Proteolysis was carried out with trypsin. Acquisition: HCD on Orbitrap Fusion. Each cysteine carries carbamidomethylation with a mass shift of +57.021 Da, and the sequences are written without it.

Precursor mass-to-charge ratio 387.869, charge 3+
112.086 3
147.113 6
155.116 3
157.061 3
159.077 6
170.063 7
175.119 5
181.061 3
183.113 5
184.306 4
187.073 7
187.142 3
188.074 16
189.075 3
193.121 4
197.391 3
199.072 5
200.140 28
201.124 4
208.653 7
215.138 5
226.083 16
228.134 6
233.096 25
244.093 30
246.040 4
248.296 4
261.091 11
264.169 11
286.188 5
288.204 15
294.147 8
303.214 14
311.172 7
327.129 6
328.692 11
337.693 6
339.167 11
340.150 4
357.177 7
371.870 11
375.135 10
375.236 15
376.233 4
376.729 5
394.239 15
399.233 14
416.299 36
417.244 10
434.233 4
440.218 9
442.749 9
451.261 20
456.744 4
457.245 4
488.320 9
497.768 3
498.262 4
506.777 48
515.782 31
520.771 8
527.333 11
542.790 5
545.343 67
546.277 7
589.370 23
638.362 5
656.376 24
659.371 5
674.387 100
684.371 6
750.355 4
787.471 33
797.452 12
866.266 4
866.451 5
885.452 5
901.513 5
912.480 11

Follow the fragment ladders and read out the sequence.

The neutral mass of the precursor (m/z 387.869, 3+) is 1160.585 Da.

y series from the C-terminal end, starting value H2O + H+ (19.018):
y1 147.113: +128.095 = K
y2 303.214: +156.101 = R
y3 416.299: +113.085 = L/I
y4 545.343: +129.044 = E
y5 674.387: +129.044 = E
y6 787.471: +113.084 = L/I
y7 901.513: +114.042 = N
The whole peptide (MH+) lies 260.08 above the last y ion, matching a gap, perhaps E + M

b series read N-terminus first; origin at a proton (1.007):
b2 261.091: +260.084 = a gap, perhaps E + M
b3 375.135: +114.044 = N

Together the steps give [260.084 Da]NLEELRK, with each open stretch written as its mass. Read L as L or I.

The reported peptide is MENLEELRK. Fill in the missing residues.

Gap 260.084 -> ME (260.083)
Whole peptide: calculated 1160.586 Da, measured 1160.585.

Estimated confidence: 0.99
Peak identities: 147.113 (y(1) +K), 303.214 (y(2) +R), 416.299 (y(3) +L), 208.653 (y(3)++), 545.343 (y(4) +E), 674.387 (y(5) +E), 337.693 (y(5)++), 787.471 (y(6) +L), 394.239 (y(6)++), 901.513 (y(7) +N), 451.261 (y(7)++), 515.782 (y(8)++ +E), 261.091 (b(2) +ME), 375.135 (b(3) +N), 286.188 (y(2)-NH3), 200.140 (y(3)-NH3++), 527.333 (y(4)-H2O), 264.169 (y(4)-H2O++), 656.376 (y(5)-H2O), 328.692 (y(5)-H2O++), 442.749 (y(7)-NH3++), 506.777 (y(8)-H2O++), 233.096 (a(2)), 226.083 (int(EN-H2O)), 228.134 (int(NL)), 244.093 (int(EN)), 339.167 (int(ENL-H2O)), 357.177 (int(ENL)), 112.086 (Imm-R-NH3)